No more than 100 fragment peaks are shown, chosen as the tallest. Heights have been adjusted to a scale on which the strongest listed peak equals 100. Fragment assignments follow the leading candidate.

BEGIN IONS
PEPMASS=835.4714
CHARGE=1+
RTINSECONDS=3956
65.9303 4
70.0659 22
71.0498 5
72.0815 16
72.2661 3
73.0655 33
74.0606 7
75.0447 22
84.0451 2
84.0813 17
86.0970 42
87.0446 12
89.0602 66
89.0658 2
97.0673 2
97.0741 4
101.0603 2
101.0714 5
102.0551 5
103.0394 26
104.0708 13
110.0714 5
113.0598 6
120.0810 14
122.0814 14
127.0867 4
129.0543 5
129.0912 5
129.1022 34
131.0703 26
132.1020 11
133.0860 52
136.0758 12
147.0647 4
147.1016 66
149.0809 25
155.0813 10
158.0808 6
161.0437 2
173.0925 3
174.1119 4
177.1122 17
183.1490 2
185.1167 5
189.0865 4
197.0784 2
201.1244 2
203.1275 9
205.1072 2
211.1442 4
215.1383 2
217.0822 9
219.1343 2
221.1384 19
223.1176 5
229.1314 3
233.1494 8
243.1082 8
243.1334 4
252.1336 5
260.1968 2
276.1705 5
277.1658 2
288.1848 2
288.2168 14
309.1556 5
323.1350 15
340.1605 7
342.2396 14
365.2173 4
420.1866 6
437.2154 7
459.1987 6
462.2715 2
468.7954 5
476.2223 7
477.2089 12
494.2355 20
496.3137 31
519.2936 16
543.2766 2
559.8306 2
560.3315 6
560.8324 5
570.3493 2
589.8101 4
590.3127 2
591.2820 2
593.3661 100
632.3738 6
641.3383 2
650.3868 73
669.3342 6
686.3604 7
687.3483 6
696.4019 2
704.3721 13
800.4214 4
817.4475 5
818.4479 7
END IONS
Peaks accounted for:
* 70.07 = imm(P)
* 84.05 = imm(Q-17)
* 86.10 = imm(L/I)
* 101.07 = imm(Q)
* 132.10 = y1
* 243.11 = b3
* 252.13 = internal GPP
* 309.16 = internal GPPG
* 323.14 = b4-17
* 340.16 = b4
* 342.24 = y3
* 365.22 = internal PGPI
* 420.19 = b5-17
* 437.22 = b5
* 462.27 = internal PPGPI
* 476.22 = b6-18
* 477.21 = b6-17
* 494.24 = b6
* 496.31 = y5
* 591.28 = b7
* 593.37 = y6
* 650.39 = y7
* 686.36 = b8-18
* 687.35 = b8-17
* 704.37 = b8
* 817.45 = precursor-18
* 818.45 = precursor-17
Proposed sequence: GQGPPGPIL - 0.99
Formula: C38H62N10O11
Calculated monoisotopic mass: 834.4600 Da
Matched intensity: 37%
Bonds covered: 7 of 8
Species: Homo sapiens
Observed mass: 834.464 Da
Stretches of unproven order: G1-Q2

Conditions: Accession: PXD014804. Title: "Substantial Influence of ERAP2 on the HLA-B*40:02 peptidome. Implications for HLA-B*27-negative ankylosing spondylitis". The specimen is from Homo sapiens. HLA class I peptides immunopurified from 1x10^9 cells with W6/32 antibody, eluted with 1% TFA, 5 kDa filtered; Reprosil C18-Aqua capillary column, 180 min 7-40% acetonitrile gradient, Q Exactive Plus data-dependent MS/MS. Conditions of this sample: strain: HMy2.C1R transfected with HLA-B*40:02; material: B lymphoblastoid cells; extract: HLA class I-bound peptides (W6/32 immunoaffinity, acid elution). Enzyme field: none; sample not digested. Which fragmentation method? HCD.